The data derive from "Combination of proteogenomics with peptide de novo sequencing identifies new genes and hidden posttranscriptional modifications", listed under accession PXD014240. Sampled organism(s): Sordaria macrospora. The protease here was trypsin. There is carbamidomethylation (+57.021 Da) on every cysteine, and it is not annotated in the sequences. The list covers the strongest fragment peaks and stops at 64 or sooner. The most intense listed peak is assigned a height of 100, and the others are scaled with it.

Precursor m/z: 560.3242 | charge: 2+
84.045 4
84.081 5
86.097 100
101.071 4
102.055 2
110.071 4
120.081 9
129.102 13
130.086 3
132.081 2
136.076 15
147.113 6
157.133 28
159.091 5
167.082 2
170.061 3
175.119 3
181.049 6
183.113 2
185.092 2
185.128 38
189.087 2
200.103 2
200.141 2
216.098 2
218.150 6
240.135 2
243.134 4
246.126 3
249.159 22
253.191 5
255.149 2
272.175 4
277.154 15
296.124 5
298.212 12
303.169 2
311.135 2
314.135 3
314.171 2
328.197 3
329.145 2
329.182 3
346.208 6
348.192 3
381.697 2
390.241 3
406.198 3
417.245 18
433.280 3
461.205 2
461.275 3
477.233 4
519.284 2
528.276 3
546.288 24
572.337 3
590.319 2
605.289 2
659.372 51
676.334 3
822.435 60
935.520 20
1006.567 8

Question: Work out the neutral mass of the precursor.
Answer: It is 1118.634 Da, since (m/z − 1.00728) × 2 gives that value.

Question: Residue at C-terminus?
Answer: Lysine, written K.

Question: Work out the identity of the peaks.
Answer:
mz,ion
147.113,y1
218.150,y2
346.208,y3
417.245,y4
546.288,y5
659.372,y6
822.435,y7
935.520,y8
185.128,b2
298.212,b3
461.275,b4
129.102,y1-18
130.086,y1-17
200.141,y2-18
328.197,y3-18
329.182,y3-17
528.276,y5-18
157.133,a2
433.280,a4
200.103,internal-AQ
243.134,internal-LE
249.159,internal-IY-28
277.154,internal-IY
311.135,internal-EAQ-18
314.171,internal-LEA
329.145,internal-EAQ
348.192,internal-AIY
390.241,internal-IYL
406.198,internal-YLE
477.233,internal-YLEA
519.284,internal-IYLE
84.045,immonium E-18
84.081,immonium K-17
86.097,immonium L/I
101.071,immonium Q
102.055,immonium E
136.076,immonium Y

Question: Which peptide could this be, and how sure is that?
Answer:
#1 LAIYLEAQAK (confidence 99%)

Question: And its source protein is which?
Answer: Uncharacterized protein (SMACR_12071, A0A8S8ZY69), residues 1141 to 1150.

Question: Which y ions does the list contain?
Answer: y1, y2, y3, y4, y5, y6, y7 and y8.